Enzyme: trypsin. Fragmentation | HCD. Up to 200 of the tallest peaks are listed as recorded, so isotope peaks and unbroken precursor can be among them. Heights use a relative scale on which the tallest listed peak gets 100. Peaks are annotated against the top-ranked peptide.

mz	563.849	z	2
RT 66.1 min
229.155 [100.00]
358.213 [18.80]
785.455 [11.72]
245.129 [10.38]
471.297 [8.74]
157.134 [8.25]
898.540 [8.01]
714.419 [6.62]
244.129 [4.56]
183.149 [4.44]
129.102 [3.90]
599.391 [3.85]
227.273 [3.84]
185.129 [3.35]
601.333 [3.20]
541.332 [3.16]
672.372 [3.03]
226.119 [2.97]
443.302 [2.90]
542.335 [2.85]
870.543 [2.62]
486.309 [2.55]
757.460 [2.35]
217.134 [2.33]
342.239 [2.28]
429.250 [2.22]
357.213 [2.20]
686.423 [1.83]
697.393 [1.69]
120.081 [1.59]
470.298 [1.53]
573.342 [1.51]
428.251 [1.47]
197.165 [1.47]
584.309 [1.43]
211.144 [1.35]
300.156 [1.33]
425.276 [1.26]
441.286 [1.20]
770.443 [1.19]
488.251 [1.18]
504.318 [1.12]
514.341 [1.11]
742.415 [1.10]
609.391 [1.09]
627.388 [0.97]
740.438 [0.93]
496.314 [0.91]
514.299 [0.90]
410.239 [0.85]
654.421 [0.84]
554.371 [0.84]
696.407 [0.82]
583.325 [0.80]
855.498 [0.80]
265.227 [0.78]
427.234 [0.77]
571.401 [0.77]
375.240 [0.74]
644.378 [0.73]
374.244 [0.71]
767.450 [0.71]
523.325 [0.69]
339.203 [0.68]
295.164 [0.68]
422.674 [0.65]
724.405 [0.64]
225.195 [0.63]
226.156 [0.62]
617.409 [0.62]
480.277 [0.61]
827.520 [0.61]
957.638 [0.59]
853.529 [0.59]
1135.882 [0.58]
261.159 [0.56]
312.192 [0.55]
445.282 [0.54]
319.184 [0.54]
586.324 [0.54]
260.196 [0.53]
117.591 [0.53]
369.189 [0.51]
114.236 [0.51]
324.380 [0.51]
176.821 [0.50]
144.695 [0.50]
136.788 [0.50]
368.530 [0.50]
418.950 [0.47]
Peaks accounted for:
229.155,y2+ +PI
342.239,y3+ +L
185.129,b2+ +AI
300.156,b3+ +D
428.251,b4+ +K
672.372,b6+ +PF
785.455,b7+ +L
898.540,b8+ +L
211.144,y2-H2O+
410.239,b4-H2O+
767.450,b7-H2O+
157.134,a2+
644.378,a6+
757.460,a7+
870.543,a8+
217.134,internal PF-CO
226.156,internal KP
244.129,internal DK
245.129,internal PF
261.159,internal FL
357.213,internal IDK
358.213,internal PFL
374.244,internal FLL
471.297,internal PFLL
486.309,internal KPFL
488.251,internal DKPF
120.081,imm. F
Interpretation: AIDKPFLLPI
Reliability: 99%
Mods: none
Calculated monoisotopic mass: 1125.6798 Da
Explained intensity: 71%
Bonds covered: 6 of 9
Precursor neutral mass: 1125.683 Da
Residues the ladder does not order: A1-I2, P5-F6, P9-I10